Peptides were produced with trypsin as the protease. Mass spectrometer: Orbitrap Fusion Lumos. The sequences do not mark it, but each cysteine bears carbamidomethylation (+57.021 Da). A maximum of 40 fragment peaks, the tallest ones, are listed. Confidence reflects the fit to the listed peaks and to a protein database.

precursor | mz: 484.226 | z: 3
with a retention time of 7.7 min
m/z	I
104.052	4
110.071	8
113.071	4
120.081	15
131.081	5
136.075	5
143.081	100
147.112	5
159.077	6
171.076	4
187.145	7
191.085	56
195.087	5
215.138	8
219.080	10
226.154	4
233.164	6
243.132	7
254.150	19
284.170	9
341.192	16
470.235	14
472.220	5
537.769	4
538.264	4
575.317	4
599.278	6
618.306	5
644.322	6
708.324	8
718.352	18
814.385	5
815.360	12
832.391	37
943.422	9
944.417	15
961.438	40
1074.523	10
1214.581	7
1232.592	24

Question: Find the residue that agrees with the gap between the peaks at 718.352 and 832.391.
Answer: The separation is 114.039, consistent with asparagine (N) at residue mass 114.043.

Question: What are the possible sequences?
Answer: SMGTLENTFEGHK
P(correct): 99%

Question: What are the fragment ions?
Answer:
ion	m/z
y1	147.112
y2	284.170
y3	341.192
y4	470.235
y6	718.352
y7	832.391
y8	961.438
y9	1074.523
y9(2+)	537.769
y11	1232.592
b2	219.080
y7-H2O	814.385
y7-NH3	815.360
y8-H2O	943.422
y8-NH3	944.417
y11-H2O	1214.581
b5-H2O	472.220
a2	191.085
int. GT-CO	131.081
int. GT	159.077
int. TL-CO	187.145
int. GH	195.087
int. TL	215.138
int. LE	243.132
Imm-M	104.052
Imm-H	110.071
Imm-F	120.081